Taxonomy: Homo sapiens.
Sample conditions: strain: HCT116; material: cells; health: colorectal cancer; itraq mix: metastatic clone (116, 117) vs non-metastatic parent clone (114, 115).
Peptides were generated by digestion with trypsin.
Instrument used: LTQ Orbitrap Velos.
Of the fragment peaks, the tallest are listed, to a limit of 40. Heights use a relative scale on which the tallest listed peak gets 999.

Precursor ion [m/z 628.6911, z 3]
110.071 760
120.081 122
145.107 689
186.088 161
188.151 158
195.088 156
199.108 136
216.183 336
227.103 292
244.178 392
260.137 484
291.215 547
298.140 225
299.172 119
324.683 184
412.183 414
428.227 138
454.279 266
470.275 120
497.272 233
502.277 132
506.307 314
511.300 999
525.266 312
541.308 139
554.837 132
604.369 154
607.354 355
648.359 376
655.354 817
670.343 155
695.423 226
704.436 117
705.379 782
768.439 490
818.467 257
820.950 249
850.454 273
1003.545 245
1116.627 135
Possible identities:
1. [iTRAQ4plex]-VPEANILGQIGHGYK[iTRAQ4plex], 99%
Modifications: an iTRAQ 4-plex tag on the N-terminus and an iTRAQ 4-plex tag on K15
Monoisotopic mass: 1883.0509 Da
Bonds covered: 12 of 14
Organism: Homo sapiens
Measured neutral mass: 1883.051 Da
Residues the ladder does not order: P2-E3, G8-Q9
Fragment matches:
291.215 y1
454.279 y2
511.300 y3
648.359 y4
324.683 y4++
705.379 y5
818.467 y6
1003.545 y8
502.277 y8++
1116.627 y9
820.950 y14++
244.178 b1
470.275 b3
541.308 b4
655.354 b5
768.439 b6
216.183 a1
186.088 int. AN
195.088 int. GH
199.108 int. PE-CO
227.103 int. PE
298.140 int. PEA
299.172 int. ANI
412.183 int. PEAN
525.266 int. PEANI
110.071 imm(H)